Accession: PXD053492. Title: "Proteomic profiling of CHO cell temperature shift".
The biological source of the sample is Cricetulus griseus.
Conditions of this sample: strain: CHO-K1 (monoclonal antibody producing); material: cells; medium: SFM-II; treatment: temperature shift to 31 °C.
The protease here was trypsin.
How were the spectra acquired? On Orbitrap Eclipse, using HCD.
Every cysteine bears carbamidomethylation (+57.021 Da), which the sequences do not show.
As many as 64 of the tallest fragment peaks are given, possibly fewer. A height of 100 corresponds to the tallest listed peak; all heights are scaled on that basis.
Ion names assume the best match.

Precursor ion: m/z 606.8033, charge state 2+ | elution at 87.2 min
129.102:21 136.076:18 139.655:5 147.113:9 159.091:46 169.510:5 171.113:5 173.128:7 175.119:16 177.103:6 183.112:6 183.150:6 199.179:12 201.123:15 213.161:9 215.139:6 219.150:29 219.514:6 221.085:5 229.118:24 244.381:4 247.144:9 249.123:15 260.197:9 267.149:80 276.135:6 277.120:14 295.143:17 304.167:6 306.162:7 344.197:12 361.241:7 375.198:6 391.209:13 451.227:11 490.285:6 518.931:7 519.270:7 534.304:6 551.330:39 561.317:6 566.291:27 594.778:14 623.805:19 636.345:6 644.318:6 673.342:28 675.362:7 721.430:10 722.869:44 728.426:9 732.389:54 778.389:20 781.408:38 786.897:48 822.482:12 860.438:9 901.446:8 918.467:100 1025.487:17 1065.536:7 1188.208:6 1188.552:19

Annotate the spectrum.
129.102 -> y1-H2O | 147.113 -> y1 | 159.091 -> imm W | 260.197 -> y2 | 267.149 -> a2 | 295.143 -> b2 | 361.241 -> y3 | 451.227 -> y8-NH3^2 | 490.285 -> y4 | 561.317 -> y5 | 675.362 -> y6 | 732.389 -> y7 | 901.446 -> y8-NH3 | 918.467 -> y8 | 1065.536 -> y9

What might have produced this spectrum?
FFWGNAETLK
Match probability: 0.99

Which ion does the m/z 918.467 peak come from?
m/z 918.467: y8, the last 8 residues (WGNAETLK), charge 1+.

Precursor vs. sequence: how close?
Calculated m/z 606.8060 implies an error of -4.5 ppm.

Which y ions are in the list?
y1, y2, y3, y4, y5, y6, y7, y8 and y9.